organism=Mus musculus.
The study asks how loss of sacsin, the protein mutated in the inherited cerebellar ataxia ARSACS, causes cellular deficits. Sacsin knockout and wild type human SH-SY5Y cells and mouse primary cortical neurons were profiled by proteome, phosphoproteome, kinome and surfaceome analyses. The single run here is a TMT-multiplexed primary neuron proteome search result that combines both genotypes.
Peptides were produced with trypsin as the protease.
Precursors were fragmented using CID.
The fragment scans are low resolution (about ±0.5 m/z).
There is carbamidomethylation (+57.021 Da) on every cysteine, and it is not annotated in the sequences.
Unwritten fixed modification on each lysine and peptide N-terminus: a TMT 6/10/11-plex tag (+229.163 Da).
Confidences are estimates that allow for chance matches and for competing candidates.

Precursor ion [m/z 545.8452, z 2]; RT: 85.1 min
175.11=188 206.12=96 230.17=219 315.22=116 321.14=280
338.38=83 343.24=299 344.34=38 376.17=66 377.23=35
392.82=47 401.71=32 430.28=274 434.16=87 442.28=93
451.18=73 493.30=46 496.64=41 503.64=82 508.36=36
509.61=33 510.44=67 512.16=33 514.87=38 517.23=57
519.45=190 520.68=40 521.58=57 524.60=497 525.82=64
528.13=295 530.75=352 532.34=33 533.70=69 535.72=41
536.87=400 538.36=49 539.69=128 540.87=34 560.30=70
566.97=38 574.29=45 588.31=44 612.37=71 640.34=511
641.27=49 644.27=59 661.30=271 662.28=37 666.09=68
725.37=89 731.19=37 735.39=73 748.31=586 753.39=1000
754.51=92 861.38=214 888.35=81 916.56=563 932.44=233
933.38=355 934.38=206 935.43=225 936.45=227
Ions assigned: y1 175.11, y3 451.18, y5 661.30, y6 748.31, b1 343.24, b2 430.28, b4 640.34, b5 753.39, b6 916.56, y2-NH3 321.14, y3-NH3 434.16, y5-NH3 644.27, b5-H2O 735.39, a1 315.22, a4 612.37, p-H2O++ 536.87, b4 isotope 641.27, y5 isotope 662.28, b5 isotope 754.51
Proposed sequence: LSPLLYR [0.95]
Modified residues: only the fixed ones | Bonds covered: 5 of 6 | Protein: Immunoglobulin superfamily member 3 (Igsf3, Q6ZQA6) | Location: 1058-1064 | Observed mass: 1089.676 Da | Residues the ladder does not order: P3-L4